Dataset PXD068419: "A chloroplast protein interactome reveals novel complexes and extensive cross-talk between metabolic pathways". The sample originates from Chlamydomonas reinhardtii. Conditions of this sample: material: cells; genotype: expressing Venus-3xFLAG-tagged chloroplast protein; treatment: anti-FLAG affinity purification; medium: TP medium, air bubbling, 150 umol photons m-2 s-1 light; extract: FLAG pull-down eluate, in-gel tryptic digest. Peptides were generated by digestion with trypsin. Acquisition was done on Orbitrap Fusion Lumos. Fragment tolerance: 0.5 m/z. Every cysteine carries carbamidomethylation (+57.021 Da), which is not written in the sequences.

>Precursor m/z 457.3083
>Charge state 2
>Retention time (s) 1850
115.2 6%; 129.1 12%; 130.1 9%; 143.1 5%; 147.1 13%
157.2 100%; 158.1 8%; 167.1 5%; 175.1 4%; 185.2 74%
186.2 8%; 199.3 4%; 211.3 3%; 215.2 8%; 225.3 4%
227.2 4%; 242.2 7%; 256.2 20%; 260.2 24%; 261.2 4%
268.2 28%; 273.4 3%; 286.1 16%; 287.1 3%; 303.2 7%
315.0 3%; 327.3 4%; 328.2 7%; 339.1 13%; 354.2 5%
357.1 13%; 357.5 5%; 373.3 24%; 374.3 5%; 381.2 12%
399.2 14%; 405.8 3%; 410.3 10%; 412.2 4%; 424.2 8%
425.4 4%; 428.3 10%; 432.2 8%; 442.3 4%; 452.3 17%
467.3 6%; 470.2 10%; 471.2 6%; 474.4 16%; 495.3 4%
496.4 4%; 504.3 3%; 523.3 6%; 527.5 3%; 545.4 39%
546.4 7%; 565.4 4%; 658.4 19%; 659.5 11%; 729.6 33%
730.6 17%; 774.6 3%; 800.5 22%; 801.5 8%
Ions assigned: 147.1 y1 +K, 260.2 y2 +L, 373.3 y3 +L, 474.4 y4 +T, 545.4 y5 +A, 658.4 y6 +L, 729.6 y7 +A, 800.5 y8 +A, 185.2 b2 +LA, 256.2 b3 +A, 129.1 y1-18, 242.2 y2-18, 167.1 b2-18, 523.3 b6-18, 157.2 a2, 374.3 y3 13C, 546.4 y5 13C, 659.5 y6 13C, 730.6 y7 13C, 801.5 y8 13C
Top candidate: LAALATLLK
Conf.: 99%
Not ruled out: none
Elemental formula: C43H80N10O11
Backbone bonds with an ion: 8 of 8
Species: Chlamydomonas reinhardtii
Precursor neutral mass: 912.602 Da
Order not fixed by the main ion series: none